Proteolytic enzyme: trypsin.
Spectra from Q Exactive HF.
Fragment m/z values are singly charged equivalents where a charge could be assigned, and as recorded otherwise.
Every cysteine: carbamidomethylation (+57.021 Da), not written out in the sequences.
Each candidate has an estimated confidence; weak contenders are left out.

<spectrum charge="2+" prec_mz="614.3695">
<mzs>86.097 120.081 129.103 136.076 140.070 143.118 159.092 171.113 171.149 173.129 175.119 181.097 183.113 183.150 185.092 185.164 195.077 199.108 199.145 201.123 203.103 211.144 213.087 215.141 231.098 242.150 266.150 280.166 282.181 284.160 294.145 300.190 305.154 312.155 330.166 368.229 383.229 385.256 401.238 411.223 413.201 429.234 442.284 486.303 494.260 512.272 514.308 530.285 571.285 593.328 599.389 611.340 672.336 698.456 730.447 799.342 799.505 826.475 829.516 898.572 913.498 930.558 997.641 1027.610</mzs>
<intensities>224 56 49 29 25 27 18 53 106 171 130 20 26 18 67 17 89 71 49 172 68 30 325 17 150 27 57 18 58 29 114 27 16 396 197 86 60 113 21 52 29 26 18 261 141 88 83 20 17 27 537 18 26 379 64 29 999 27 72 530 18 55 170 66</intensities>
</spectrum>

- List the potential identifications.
  ETVVTVLTPIR
ID confidence: confident

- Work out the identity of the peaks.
  175.119 y1
385.256 y3
486.303 y4
599.389 y5
698.456 y6
799.505 y7
898.572 y8
997.641 y9
231.098 b2
330.166 b3
429.234 b4
530.285 b5
368.229 y3-NH3
213.087 b2-H2O
312.155 b3-H2O
411.223 b4-H2O
512.272 b5-H2O
611.340 b6-H2O
203.103 a2
401.238 a4
171.113 internal-TP-CO
171.149 internal-VV-CO
173.129 internal-TV-CO
181.097 internal-TP-H2O
183.113 internal-TV-H2O
183.150 internal-PI-CO
199.108 internal-TP
199.145 internal-VV
201.123 internal-TV
211.144 internal-PI
215.141 internal-LT
282.181 internal-TVV-H2O
300.190 internal-TVV
86.097 immonium L/I

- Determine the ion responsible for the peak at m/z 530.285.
  The ion b5 accounts for m/z 530.285: the first 5 residues (ETVVT), charge 1+.

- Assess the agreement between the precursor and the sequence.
  With a calculated m/z of 614.3690, the error comes to +0.8 ppm.